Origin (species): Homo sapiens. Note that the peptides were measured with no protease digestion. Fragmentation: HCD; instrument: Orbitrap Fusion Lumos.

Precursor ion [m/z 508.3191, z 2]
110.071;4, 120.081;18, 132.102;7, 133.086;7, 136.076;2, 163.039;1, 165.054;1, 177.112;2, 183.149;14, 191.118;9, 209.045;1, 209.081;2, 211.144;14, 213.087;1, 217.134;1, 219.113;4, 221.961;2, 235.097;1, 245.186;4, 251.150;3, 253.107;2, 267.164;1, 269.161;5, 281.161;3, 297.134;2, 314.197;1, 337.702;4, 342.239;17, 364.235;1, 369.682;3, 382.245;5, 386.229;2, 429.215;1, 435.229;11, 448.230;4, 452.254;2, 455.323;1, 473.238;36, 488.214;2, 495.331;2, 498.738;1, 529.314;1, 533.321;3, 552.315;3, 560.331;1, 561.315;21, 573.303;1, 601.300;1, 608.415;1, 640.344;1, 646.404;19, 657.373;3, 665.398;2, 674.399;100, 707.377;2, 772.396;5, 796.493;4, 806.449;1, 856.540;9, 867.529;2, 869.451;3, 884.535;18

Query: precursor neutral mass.
The m/z less the proton mass (1.00728), all multiplied by 2, is 1014.624 Da.

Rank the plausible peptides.
  RQYLLPLL, probability 0.95

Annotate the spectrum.
674.399 is b5, 561.315 is b4, 646.404 is a5, 884.535 is b7, 342.239 is y3, 183.149 is internal-LP-CO, 211.144 is internal-LP, 856.540 is a7, 132.102 is y1, 245.186 is y2, 448.230 is b3, 337.702 is b5 2+, 281.161 is b4 2+, 657.373 is b5-NH3, 533.321 is a4, 136.076 is imm. Y, 386.229 is b6 2+, 455.323 is y4

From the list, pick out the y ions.
y1, y2, y3 and y4.

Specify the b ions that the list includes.
b3, b4, b5, b6 and b7.

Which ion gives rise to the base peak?
m/z 674.399 = b5; the first 5 residues (RQYLL), charge 1+.

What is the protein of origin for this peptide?
Protein myomixer (MYMX, A0A1B0GTQ4), residues 26 to 33.